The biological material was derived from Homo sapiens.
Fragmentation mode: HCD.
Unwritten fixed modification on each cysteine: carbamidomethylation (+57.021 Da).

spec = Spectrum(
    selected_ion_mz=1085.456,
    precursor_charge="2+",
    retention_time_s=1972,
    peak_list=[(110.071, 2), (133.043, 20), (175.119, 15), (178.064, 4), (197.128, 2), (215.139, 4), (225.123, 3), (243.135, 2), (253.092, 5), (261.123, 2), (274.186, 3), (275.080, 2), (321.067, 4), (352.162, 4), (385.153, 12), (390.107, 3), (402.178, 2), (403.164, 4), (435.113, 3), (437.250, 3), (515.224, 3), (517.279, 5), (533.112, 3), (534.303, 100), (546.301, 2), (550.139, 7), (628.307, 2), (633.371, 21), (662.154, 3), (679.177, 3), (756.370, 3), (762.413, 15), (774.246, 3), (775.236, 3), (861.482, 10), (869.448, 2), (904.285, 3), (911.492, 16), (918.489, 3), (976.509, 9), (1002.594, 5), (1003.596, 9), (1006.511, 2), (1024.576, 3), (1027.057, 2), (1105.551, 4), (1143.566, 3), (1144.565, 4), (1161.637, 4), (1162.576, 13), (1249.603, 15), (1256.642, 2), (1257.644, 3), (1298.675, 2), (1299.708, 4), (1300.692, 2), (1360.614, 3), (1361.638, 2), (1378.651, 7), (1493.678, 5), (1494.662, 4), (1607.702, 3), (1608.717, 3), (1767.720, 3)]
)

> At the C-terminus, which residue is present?
Arginine, i.e. R.

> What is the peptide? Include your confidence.
ELCCNDESGEDVEVPYVR, 0.99

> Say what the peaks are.
y(1)	175.12
y(2)	274.19
y(3)	437.25
y(4)	534.30
y(5)	633.37
y(6)	762.41
y(7)	861.48
y(8)	976.51
y(9)	1105.55
y(10)	1162.58
y(11)	1249.60
y(12)	1378.65
y(13)	1493.68
b(2)	243.14
b(3)	403.16
y(4)-NH3	517.28
y(10)-H2O	1144.57
b(2)-H2O	225.12
b(3)-H2O	385.15
b(6)-H2O	774.25
b(6)-NH3	775.24
b(7)-NH3	904.29
a(2)	215.14
VP internal	197.13
PY internal	261.12
CN internal	275.08
CC internal	321.07
CND internal	390.11
CCN internal	435.11
CCND internal	550.14
imm. C(cam)	133.04
Probably co-isolated: DHVYLQLHHLPPEQLATR (2+), giving b(2) 253.09, b(3) 352.16, b(4) 515.22, b(5) 628.31, b(6) 756.37, b(7) 869.45, y(8) 911.49, b(8) 1006.51, y(9) 1024.58, b(9) 1143.57, y(10) 1161.64